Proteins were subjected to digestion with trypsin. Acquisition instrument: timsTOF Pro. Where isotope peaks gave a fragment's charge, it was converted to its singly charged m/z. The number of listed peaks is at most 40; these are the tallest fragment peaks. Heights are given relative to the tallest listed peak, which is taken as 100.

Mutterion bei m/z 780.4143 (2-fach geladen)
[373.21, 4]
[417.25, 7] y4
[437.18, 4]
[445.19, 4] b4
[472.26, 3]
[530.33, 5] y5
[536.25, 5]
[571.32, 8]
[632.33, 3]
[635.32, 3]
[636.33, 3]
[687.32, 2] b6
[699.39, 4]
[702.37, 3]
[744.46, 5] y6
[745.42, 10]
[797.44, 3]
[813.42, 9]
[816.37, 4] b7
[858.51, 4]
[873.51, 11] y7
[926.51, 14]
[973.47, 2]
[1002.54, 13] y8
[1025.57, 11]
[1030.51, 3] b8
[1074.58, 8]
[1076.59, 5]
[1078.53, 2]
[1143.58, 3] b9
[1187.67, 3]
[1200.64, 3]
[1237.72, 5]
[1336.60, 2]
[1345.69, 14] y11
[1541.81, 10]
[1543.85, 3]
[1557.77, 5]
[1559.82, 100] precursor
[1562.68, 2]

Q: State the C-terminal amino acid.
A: K (lysine).

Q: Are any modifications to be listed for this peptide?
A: Yes, this peptide has hydroxyisobutyrylation on K8.

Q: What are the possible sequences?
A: TIDDLEEK(hib)LAQAK
Confidence: good
Alternative assignments: nothing close

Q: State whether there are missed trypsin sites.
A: None present.

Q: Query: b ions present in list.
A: b4, b6, b7, b8 and b9.

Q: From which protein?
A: Tropomyosin alpha-4 chain (Tpm4, Q6IRU2), residues 216 to 228.

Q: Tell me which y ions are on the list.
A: y4, y5, y6, y7, y8 and y11.